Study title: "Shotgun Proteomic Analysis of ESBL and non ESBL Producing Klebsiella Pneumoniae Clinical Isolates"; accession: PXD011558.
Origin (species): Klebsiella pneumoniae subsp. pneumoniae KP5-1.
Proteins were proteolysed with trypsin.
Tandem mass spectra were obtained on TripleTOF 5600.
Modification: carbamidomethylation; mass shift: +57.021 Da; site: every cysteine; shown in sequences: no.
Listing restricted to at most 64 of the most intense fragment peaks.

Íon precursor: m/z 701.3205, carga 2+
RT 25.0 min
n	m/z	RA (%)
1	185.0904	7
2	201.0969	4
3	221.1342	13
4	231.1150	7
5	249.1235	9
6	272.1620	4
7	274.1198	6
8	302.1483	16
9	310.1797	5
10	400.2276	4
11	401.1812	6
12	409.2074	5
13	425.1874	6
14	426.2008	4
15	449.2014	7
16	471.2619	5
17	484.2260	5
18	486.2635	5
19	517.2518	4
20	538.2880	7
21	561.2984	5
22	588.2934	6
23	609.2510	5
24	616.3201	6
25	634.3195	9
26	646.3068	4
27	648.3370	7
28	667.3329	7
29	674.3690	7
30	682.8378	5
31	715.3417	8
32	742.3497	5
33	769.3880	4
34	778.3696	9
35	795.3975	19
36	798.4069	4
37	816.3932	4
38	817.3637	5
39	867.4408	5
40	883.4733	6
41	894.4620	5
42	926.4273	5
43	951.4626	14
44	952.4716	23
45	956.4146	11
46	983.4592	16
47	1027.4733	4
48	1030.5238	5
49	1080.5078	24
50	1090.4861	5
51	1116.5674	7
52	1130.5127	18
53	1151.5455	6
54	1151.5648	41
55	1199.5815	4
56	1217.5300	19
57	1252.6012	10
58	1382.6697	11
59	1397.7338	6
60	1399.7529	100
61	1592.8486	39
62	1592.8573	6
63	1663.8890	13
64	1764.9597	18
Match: SPSFGEYYAQPR
Estimated probability: 90%
Precursor error: -6.9 ppm
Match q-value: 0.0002
Measured neutral mass: 1400.626 Da
Stretches of unproven order: S1-P2, S3-F4, E6-Y7, P11-R12
What each peak is: 272.1620 (y2 +PR) | 400.2276 (y3 +Q) | 471.2619 (y4 +A) | 634.3195 (y5 +Y) | 926.4273 (y7 +EY) | 983.4592 (y8 +G) | 1217.5300 (y10 +SF) | 185.0904 (b2 +SP) | 1130.5127 (b10) | 1199.5815 (y10-H2O) | 401.1812 (b4-H2O)
Further peaks fit a co-eluting peptide: FTAEGVQEIDYK, 2+, precursor 700.33. Ions: 249.1235 (b2) | 449.2014 (b4) | 538.2880 (y4) | 667.3329 (y5) | 951.4626 (y8) | 1080.5078 (y9) | 1090.4861 (b10) | 1151.5455 (y10) | 1252.6012 (y11)